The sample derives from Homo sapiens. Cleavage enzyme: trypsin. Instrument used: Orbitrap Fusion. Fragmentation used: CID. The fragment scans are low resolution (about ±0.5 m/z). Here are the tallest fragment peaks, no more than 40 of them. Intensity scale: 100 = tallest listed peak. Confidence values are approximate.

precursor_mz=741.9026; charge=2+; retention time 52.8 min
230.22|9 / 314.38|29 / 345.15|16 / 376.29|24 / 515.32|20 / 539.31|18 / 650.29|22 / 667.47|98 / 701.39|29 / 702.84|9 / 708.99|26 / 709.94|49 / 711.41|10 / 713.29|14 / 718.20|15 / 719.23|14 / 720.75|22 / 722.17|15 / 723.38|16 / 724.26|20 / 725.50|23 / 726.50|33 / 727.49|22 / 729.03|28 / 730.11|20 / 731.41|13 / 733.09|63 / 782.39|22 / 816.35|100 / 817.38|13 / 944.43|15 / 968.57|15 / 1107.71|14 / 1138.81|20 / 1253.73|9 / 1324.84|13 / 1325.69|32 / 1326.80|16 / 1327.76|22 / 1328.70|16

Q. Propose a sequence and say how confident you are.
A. (tmt)-DK(ac)WDQYK(tmt), 99%

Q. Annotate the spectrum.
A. y1 376.29, y2 539.31, y3 667.47, y4 782.39, y5 968.57, b1 345.15, b2 515.32, b3 701.39, b4 816.35, b5 944.43, y3-NH3 650.29, precursor-H2O++ 733.09, b4 M+1 817.38

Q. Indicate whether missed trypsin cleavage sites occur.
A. No, none.